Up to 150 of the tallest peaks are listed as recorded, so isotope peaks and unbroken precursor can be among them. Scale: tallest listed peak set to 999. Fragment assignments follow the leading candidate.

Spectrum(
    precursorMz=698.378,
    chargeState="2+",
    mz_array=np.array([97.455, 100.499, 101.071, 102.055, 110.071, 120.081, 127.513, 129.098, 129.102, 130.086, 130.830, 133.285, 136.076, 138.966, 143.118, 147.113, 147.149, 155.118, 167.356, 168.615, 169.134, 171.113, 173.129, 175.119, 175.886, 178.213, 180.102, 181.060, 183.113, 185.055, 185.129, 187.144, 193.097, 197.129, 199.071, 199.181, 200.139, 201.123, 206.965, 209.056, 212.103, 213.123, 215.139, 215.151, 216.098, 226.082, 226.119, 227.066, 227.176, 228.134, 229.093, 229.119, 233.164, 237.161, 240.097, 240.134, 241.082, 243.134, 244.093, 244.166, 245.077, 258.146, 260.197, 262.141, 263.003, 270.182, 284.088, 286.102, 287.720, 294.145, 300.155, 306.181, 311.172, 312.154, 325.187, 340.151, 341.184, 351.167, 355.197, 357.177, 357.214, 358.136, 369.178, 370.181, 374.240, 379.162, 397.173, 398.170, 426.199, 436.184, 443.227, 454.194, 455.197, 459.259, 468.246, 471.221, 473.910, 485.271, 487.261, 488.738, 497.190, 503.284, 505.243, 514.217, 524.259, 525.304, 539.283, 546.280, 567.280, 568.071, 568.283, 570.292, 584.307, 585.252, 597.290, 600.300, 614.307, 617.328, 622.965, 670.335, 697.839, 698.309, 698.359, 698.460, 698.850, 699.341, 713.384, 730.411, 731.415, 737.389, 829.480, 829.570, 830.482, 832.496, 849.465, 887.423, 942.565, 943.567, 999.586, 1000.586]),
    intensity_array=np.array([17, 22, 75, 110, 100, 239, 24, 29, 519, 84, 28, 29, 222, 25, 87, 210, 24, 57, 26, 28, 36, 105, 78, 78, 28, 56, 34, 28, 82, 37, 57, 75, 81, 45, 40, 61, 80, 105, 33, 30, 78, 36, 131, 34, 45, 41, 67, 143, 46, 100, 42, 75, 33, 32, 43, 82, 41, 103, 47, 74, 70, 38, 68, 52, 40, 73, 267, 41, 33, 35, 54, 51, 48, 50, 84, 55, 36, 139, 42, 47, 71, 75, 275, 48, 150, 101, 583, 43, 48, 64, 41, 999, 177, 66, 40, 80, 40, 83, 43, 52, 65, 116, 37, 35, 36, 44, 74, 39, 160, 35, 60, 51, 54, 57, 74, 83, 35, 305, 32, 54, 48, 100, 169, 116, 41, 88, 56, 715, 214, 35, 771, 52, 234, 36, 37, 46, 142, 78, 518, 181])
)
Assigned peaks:
| m/z | ion |
|---|---|
| 147.113 | y1 |
| 260.197 | y2 |
| 374.240 | y3 |
| 503.284 | y4 |
| 617.328 | y5 |
| 730.411 | y6 |
| 829.480 | y7 |
| 942.565 | y8 |
| 999.586 | y9 |
| 227.066 | b2 |
| 284.088 | b3 |
| 397.173 | b4 |
| 454.194 | b5 |
| 567.280 | b6 |
| 129.102 | y1-H2O |
| 130.086 | y1-NH3 |
| 357.214 | y3-NH3 |
| 485.271 | y4-H2O |
| 600.300 | y5-NH3 |
| 713.384 | y6-NH3 |
| 209.056 | b2-H2O |
| 379.162 | b4-H2O |
| 436.184 | b5-H2O |
| 199.071 | a2 |
| 369.178 | a4 |
| 426.199 | a5 |
| 539.283 | a6 |
| 143.118 | int GL-CO |
| 171.113 | int GL |
| 200.139 | int LN-CO |
| 216.098 | int NE-CO |
| 226.082 | int NE-H2O |
| 228.134 | int LN |
| 244.093 | int NE |
| 270.182 | int GLV |
| 357.177 | int LNE |
| 358.136 | int NEN |
| 471.221 | int LNEN |
| 102.055 | imm. E |
| 370.181 | a4 iso1 |
| 398.170 | b4 iso1 |
| 455.197 | b5 iso1 |
| 568.283 | b6 iso1 |
| 731.415 | y6 iso1 |
| 830.482 | y7 iso1 |
| 943.567 | y8 iso1 |
| 1000.586 | y9 iso1 |
Peptide call: (pyro)-EDGLGLVLNENLK
Est. probability: 99%
Competing matches: n/a
Modified residues: cyclisation to pyroglutamate on the N-terminus | Elemental formula: C61H102N16O21 | Calculated mass: 1394.7405 Da | Share of listed intensity explained: 62% | Backbone bonds with an ion: 11 of 12 | Measured neutral mass: 1394.741 Da

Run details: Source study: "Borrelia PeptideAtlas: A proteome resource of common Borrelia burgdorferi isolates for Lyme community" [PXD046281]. The sample was prepared from Borreliella burgdorferi. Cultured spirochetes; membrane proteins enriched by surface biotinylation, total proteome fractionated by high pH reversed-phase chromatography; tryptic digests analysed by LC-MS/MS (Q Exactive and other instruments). Recorded for this sample: run type: fraction series; strain: B31-5A4; extract: total proteome, high pH reversed-phase fractionation; fraction: fraction 14.